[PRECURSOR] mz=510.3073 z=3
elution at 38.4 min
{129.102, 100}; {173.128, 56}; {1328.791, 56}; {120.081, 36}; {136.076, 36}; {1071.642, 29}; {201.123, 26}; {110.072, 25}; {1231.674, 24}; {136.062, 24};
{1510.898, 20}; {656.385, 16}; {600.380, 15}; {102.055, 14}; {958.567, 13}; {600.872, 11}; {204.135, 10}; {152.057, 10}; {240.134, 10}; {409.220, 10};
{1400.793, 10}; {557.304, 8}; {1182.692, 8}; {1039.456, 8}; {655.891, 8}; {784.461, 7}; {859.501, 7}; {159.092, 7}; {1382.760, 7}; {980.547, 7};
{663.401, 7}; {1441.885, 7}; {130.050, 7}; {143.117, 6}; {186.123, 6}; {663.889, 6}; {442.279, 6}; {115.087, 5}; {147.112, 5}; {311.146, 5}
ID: SLEKLVKERLEGK, probability 99%
Formula: C67H121N19O21 | Monoisotopic mass: 1527.8984 Da | Precursor mass error: +1.1 ppm | Intensity explained: 55% | Bond coverage: 8 of 12 | Protein's organism: Mus musculus | Neutral mass: 1527.900 Da | Order not fixed by the main ion series: K7-E11
Fragment assignments: 147.112 [y1 +K]; 204.135 [y2 +G]; 859.501 [y7]; 958.567 [y8 +V]; 1071.642 [y9 +L]; 600.380 [y10^2+ +K]; 1328.791 [y11 +E]; 1441.885 [y12 +L]; 201.123 [b2 +SL]; 663.401 [b11^2+]; 129.102 [y1-H2O]; 186.123 [y2-H2O]; 655.891 [y11-H2O^2+]; 656.385 [y11-NH3^2+]; 173.128 [a2]; 102.055 [immonium E]

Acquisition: The sample analysed here came from Mus musculus. The sample: extract: 80% acetonitrile supernatant, HLB solid phase extraction, reduced and alkylated peptides. Measurement was carried out with no protease digestion. Acquired on Q Exactive.